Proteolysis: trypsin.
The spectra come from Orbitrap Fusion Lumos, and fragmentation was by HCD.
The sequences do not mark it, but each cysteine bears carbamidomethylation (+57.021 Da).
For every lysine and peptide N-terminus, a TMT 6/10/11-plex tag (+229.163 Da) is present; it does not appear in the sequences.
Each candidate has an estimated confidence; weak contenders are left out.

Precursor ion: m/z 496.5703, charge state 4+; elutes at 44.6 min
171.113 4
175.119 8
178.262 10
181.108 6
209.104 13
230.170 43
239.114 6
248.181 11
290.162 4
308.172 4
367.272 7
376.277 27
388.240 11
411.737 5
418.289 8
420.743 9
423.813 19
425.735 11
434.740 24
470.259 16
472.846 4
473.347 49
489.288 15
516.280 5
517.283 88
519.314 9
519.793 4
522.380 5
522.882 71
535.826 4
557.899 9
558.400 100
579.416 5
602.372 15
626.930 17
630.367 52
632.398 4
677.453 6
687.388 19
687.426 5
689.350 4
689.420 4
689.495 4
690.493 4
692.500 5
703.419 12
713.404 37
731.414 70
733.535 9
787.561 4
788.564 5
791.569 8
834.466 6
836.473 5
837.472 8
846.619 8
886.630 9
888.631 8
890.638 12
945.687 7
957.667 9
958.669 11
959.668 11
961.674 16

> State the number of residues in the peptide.
Peptide length = 12 residues.

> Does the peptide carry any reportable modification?
No, none.

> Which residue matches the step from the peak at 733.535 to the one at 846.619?
The peaks are 113.084 apart, matching leucine or isoleucine (L/I) with residue mass 113.084.

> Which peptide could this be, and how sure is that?
GTEITHAVVIKK, 0.99

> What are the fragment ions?
  171.11 int. AV
  181.11 int. HA-CO
  209.10 int. HA
  230.17 whole tag
  239.11 int. TH
  308.17 int. HAV
  367.27 y2 2+
  376.28 y1
  388.24 b2
  418.29 y7 3+
  423.81 y3 2+
  425.74 b6-H2O 2+
  434.74 b6 2+
  470.26 b7 2+
  473.35 y4 2+
  489.29 a3
  517.28 b3
  519.79 b8 2+
  522.88 y5 2+
  558.40 y6 2+
  602.37 a4
  626.93 y7 2+
  630.37 b4
  677.45 y8 2+
  703.42 a5
  713.40 b5-H2O
  731.41 b5
  733.54 y2
  846.62 y3
  945.69 y4